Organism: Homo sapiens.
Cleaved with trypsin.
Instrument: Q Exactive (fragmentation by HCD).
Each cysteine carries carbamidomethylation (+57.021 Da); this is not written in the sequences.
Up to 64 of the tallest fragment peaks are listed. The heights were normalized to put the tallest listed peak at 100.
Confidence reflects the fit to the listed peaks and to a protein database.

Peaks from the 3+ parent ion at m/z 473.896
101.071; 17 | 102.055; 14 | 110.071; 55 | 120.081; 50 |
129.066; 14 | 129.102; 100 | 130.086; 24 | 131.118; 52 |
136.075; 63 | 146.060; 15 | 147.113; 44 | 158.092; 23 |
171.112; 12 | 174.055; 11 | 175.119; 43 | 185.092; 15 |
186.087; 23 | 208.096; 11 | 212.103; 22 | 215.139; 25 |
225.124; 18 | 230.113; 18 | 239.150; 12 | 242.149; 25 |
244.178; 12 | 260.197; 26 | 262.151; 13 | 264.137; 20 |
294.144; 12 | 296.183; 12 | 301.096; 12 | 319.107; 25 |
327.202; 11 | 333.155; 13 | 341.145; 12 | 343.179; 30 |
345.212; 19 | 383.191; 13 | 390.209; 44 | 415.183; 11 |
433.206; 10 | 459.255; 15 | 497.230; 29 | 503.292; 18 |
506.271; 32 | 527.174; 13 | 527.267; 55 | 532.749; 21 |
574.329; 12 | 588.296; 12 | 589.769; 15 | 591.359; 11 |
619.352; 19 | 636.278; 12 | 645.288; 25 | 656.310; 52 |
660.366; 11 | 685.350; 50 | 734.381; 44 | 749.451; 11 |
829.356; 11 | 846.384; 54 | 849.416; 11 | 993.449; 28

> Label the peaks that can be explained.
y1 +R (175.12) | y2 +S (262.15) | y4 +GA (390.21) | y5 +H (527.27) | y5 2+ (264.14) | y6 +E (656.31) | y7 +W[Trp->Kynurenin] (846.38) | y8 +F (993.45) | y8 2+ (497.23) | y9 2+ +A (532.75) | y10 2+ +N (589.77) | b2 +LQ (242.15) | y1-NH3 (158.09) | y7-NH3 (829.36) | y7-NH3 2+ (415.18) | y11-NH3 2+ (645.29) | b2-NH3 (225.12) | internal NAF (333.16) | imm Q (101.07) | imm E (102.06) | imm H (110.07) | imm F (120.08)

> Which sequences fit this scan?
* LQNAFW[Trp->Kynurenin]EHGASR (90%)

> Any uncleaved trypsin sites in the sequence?
None present.

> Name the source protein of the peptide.
RelA-associated inhibitor (PPP1R13L, Q8WUF5), residues 378 to 389.